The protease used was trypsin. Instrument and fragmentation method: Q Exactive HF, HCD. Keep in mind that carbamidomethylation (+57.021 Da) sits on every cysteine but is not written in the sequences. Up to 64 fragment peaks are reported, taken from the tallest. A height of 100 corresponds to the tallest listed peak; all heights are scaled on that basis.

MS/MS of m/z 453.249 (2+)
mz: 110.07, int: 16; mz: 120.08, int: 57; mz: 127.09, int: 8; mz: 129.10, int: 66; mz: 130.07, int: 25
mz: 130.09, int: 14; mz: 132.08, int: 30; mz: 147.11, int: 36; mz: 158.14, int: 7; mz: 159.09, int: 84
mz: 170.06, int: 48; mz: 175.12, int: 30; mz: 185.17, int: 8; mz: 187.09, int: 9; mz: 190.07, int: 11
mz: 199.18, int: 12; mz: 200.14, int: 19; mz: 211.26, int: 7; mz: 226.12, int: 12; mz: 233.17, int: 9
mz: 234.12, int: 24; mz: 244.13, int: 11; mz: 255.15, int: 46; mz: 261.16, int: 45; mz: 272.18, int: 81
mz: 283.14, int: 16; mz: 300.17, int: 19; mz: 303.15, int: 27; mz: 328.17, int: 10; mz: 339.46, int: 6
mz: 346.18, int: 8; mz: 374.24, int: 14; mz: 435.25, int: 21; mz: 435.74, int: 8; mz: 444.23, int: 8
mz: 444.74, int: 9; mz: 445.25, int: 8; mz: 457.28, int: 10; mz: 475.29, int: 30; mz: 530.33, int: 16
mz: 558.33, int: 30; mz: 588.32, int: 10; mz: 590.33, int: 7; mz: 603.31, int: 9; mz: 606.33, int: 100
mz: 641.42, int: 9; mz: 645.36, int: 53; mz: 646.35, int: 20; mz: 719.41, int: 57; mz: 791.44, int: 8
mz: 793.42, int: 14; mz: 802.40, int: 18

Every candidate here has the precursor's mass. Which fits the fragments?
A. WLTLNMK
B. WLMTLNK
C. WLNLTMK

B. b and y ions matched: 4 for A, 7 for B and 4 for C.

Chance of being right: 99%
Annotation: y1 = 147.11, y2 = 261.16, y3 = 374.24, y4 = 475.29, y5 = 606.33, y6 = 719.41, b2 = 300.17, y1-18 = 129.10, y1-17 = 130.09, y2-17 = 244.13, y4-18 = 457.28, y5-18 = 588.32, a2 = 272.18, precursor-17^2 = 444.74, LMT-18 internal = 328.17, LMT internal = 346.18, W immonium = 159.09